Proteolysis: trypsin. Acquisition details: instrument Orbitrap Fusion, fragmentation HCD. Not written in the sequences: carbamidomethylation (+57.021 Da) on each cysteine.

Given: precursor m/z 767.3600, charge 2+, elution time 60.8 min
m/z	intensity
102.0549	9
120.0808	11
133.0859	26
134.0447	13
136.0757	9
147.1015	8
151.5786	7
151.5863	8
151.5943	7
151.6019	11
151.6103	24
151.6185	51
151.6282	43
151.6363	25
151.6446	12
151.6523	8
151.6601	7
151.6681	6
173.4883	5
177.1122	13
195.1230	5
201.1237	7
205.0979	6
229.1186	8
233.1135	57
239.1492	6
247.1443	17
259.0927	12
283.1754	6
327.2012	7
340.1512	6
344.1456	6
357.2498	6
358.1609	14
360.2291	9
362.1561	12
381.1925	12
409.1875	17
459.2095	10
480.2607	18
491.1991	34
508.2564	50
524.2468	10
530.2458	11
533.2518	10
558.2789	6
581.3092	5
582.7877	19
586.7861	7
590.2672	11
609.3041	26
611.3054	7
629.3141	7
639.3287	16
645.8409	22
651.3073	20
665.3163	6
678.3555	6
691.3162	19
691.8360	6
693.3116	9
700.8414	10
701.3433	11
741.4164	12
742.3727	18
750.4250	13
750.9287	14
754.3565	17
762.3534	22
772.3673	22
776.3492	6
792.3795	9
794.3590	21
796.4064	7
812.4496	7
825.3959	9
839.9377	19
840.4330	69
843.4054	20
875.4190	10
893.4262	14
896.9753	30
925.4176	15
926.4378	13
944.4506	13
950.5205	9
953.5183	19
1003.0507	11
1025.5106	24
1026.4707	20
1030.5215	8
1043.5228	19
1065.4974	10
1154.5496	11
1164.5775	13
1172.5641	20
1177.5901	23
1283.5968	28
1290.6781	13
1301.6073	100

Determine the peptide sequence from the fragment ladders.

Precursor m/z 767.3600 at 2+ works out to 1532.705 Da neutral mass.

y ladder from the C-terminus, baseline water + proton = 19.018:
y1 134.0447: +115.0269 = D
y2 233.1135: +99.0688 = V
y3 362.1561: +129.0426 = E
y4 491.1991: +129.0430 = E
y5 590.2672: +99.0681 = V
y6 691.3162: +101.0490 = T
y7 762.3534: +71.0372 = A
y8 925.4176: +163.0642 = Y
y9 1026.4707: +101.0531 = T
Last y ion to MH+: 507.24 = a gap of unknown composition

From a start of one proton (1.007), the b ions read from the N-terminal end:
b2 205.0979: +204.0906 = a gap (could be F + G, in either order)
b4 409.1875: +204.0896 = a gap (could be F + G, in either order)
b5 508.2564: +99.0689 = V
b6 609.3041: +101.0477 = T
b7 772.3673: +163.0632 = Y
b8 843.4054: +71.0381 = A
b9 944.4506: +101.0452 = T
b10 1043.5228: +99.0722 = V
b11 1172.5641: +129.0413 = E
b12 1301.6073: +129.0432 = E
From the final b ion to the whole peptide (MH+ minus water): 214.09 = a gap (could be D + V, in either order)

From these steps alone: [204.0906 Da][204.0896 Da]VTYATVEEVD.

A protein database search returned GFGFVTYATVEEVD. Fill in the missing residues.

- GF: calculated 204.090, observed 204.0906
- GF: calculated 204.090, observed 204.0896
Calculated mass 1532.703 Da; observed 1532.705 Da.

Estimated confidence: near certain
Assignments: b12+ (1301.6073) | y2+ (233.1135) | b5+ (508.2564) | y4+ (491.1991) | b12-H2O+ (1283.5968) | b6+ (609.3041) | b10-H2O+ (1025.5106) | y7+ (762.3534) | b7+ (772.3673) | b8+ (843.4054) | b11+ (1172.5641) | y9+ (1026.4707) | b10+ (1043.5228) | y6+ (691.3162) | a5+ (480.2607) | b4+ (409.1875) | b7-H2O+ (754.3565) | y8+ (925.4176) | int(VEE) (358.1609) | b9+ (944.4506) | y1+ (134.0447) | b9-H2O+ (926.4378) | y3+ (362.1561) | a4+ (381.1925) | b11-H2O+ (1154.5496) | imm(F) (120.0808) | y5+ (590.2672) | int(TVEE) (459.2095) | imm(Y) (136.0757) | b8-H2O+ (825.3959) | imm(E) (102.0549) | b2+ (205.0979) | y3-H2O+ (344.1456) | int(VEE-H2O) (340.1512) | a6+ (581.3092)